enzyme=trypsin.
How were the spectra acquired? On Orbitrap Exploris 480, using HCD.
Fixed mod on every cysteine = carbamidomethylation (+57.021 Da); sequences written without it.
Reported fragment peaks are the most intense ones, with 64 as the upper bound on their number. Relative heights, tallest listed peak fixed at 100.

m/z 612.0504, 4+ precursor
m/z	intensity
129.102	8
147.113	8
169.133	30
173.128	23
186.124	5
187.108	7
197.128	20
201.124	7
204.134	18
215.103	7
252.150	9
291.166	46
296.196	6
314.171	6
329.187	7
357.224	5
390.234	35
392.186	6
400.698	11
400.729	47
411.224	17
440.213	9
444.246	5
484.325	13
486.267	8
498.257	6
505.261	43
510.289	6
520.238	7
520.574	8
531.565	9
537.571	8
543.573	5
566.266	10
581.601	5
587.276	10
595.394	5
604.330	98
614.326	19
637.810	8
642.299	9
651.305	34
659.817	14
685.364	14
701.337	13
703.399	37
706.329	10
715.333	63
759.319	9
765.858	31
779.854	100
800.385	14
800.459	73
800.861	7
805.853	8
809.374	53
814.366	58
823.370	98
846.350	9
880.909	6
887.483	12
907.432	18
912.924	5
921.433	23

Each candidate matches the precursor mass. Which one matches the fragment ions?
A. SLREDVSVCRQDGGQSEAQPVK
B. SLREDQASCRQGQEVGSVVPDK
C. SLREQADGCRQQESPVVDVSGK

Option C.

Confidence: 99%
Ion assignments: 147.113: y1 | 204.134: y2 | 291.166: y3 | 390.234: y4 | 505.261: y5 | 604.330: y6 | 703.399: y7 | 400.729: y8²⁺ | 887.483: y9 | 444.246: y9²⁺ | 880.909: y16²⁺ | 201.124: b2 | 357.224: b3 | 486.267: b4 | 614.326: b5 | 685.364: b6 | 800.385: b7 | 400.698: b7²⁺ | 587.276: b10²⁺ | 651.305: b11²⁺ | 715.333: b12²⁺ | 779.854: b13²⁺ | 520.238: b13³⁺ | 823.370: b14²⁺ | 581.601: b15³⁺ | 921.433: b16²⁺ | 129.102: y1-H2O | 186.124: y2-H2O | 187.108: y2-NH3 | 907.432: y17-H2O²⁺ | 392.186: b7-NH3²⁺ | 642.299: b11-H2O²⁺ | 706.329: b12-H2O²⁺ | 814.366: b14-H2O²⁺ | 912.924: b16-NH3²⁺ | 173.128: a2 | 169.133: int. PV-CO | 197.128: int. PV | 215.103: int. VD | 296.196: int. PVV | 314.171: int. VVD | 411.224: int. PVVD | 510.289: int. PVVDV | 520.574: b13³⁺+i